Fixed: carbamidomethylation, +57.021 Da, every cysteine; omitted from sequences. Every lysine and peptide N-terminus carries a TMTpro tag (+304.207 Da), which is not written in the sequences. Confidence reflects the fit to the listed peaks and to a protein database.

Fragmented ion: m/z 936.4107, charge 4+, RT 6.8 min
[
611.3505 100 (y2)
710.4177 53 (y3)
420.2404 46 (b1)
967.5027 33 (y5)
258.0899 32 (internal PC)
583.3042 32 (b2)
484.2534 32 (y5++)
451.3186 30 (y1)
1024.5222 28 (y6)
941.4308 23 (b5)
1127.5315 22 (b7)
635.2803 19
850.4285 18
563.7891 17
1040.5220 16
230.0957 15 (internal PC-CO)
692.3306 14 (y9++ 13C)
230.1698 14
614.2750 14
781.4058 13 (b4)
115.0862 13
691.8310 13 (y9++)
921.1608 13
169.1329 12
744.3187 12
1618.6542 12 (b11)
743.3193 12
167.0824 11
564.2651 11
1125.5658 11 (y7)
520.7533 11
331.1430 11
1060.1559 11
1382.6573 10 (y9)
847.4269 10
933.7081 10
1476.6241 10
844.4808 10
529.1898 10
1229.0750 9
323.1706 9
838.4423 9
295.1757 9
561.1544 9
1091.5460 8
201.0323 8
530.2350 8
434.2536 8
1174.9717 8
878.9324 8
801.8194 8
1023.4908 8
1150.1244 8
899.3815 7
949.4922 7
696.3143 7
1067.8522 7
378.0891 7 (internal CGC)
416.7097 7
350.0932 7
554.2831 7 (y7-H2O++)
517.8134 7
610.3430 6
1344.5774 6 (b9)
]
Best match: DYPTCVSCGCNPVGSASDEPCTGPCVCK - almost certain
Modified residues: only the fixed ones
Molecular formula: C139[13C]14H242N38[15N]4O54S6
Theoretical neutral mass: 3741.6157 Da
Precursor mass error: -0.5 ppm
Share of listed intensity explained: 55%
Bond coverage: 14 of 27
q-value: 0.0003
Protein: Laminin subunit alpha-1 (LAMA1, P25391)
Species: Homo sapiens

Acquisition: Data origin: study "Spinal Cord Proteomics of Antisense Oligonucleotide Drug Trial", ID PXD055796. The sample was obtained from Homo sapiens. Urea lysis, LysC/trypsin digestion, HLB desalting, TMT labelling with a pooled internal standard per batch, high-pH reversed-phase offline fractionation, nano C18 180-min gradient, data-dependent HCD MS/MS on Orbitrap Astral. The sample: run type: fraction series; material: spinal cord tissue; extract: high-pH reversed-phase peptide fraction; fraction: 62. The digest was prepared with trypsin. Acquisition details: instrument Orbitrap Astral, fragmentation HCD.